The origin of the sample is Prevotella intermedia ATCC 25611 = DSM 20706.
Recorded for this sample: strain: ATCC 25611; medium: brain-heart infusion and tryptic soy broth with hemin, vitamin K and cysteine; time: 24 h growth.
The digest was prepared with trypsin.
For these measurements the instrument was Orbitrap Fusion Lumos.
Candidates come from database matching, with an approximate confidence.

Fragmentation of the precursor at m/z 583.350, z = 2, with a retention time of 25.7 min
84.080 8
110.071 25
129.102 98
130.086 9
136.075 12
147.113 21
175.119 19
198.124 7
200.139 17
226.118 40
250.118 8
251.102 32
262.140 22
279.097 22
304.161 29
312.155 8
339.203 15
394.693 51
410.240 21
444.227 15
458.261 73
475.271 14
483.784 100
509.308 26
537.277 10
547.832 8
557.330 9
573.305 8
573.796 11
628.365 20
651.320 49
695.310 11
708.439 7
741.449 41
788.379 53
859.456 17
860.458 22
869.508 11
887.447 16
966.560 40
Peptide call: AKPQLAVPVDK
Assignment confidence: near certain
Modified residues: none
Chemical formula: C53H92N14O15
Monoisotopic mass: 1164.6867 Da
Explained intensity: 55%
Precursor neutral mass: 1164.685 Da
Labelled peaks: 84.080 (immonium K-NH3), 129.102 (y1-H2O), 130.086 (y1-NH3), 147.113 (y1), 200.139 (b2), 262.140 (y2), 312.155 (int(PVD)), 339.203 (int(PQL)), 410.240 (int(PQLA)), 458.261 (y4), 475.271 (y9-NH3 2+), 483.784 (y9 2+), 509.308 (int(PQLAV)), 547.832 (y10 2+), 557.330 (y5), 628.365 (y6), 708.439 (b7), 741.449 (y7), 869.508 (y8), 966.560 (y9)
Probable second peptide in the scan: NYVHNNTFR/2 at m/z 582.78, with 175.119 (y1), 537.277 (y4), 651.320 (y5), 788.379 (y6), 887.447 (y7)